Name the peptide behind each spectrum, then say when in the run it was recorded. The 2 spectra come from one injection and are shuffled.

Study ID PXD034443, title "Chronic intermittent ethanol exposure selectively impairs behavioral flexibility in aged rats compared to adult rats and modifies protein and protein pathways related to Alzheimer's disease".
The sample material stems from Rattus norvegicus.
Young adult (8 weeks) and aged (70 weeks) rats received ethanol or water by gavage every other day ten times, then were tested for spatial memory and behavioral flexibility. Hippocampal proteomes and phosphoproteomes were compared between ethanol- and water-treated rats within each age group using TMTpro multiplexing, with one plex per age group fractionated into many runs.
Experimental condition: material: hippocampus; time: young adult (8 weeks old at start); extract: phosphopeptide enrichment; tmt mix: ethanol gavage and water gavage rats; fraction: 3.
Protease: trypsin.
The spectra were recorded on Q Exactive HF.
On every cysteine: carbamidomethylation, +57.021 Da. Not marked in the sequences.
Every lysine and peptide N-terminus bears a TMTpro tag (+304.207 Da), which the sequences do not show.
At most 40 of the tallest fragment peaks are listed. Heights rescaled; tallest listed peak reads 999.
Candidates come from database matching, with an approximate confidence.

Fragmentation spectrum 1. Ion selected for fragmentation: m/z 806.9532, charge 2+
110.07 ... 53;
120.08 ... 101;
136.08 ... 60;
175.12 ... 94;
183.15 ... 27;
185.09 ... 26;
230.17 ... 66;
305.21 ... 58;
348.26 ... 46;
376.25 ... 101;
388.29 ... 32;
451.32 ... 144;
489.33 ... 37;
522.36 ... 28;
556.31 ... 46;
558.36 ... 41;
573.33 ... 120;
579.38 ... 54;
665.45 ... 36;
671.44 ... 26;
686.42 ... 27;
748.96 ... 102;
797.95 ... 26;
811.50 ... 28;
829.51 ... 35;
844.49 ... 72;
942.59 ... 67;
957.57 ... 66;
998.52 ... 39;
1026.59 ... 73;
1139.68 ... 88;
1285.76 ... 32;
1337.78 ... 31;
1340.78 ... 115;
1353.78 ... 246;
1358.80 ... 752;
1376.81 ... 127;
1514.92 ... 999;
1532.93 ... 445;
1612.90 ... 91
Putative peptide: ALS(+79.97)LGTIPSLTR (confidence 99%)
Fragment ions:
  175.12 y1
  305.21 tag ion
  348.26 a1
  376.25 b1
  489.33 b2
  556.31 y5-NH3
  558.36 b3-H3PO4
  573.33 y5
  671.44 b4-H3PO4
  686.42 y6
  797.95 precursor-H2O(2+)
  829.51 b6-H3PO4
  844.49 y8
  942.59 b7-H3PO4
  957.57 y9
  1026.59 y10-H3PO4
  1139.68 y11-H3PO4
  1612.90 precursor
tR = 111.1 min

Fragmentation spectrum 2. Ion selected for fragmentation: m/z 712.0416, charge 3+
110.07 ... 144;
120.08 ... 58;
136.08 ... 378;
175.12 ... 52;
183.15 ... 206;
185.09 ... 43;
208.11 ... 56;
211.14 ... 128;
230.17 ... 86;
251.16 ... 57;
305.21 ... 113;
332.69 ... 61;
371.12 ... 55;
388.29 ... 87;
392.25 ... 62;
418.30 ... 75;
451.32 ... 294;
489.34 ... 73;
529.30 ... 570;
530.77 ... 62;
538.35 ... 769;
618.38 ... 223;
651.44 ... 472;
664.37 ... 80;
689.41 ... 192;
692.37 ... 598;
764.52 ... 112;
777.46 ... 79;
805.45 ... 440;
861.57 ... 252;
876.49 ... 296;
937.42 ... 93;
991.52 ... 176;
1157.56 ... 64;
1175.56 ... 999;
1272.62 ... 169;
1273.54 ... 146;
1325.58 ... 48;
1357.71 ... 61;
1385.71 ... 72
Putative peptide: SHYLADS(+79.97)DPLISK (confidence 99%)
Fragment ions:
  110.07 H immonium
  136.08 Y immonium
  183.15 int PL-CO
  211.14 int PL
  305.21 tag ion
  392.25 b1
  451.32 y1
  529.30 b2
  530.77 b7-H3PO4(2+)
  538.35 y2
  651.44 y3
  664.37 a3
  692.37 b3
  764.52 y4
  777.46 a4
  805.45 b4
  861.57 y5
  876.49 b5
  991.52 b6
  1175.56 b8-H3PO4
  1272.62 b9-H3PO4
  1273.54 b8
  1385.71 b10-H3PO4
tR = 85.4 min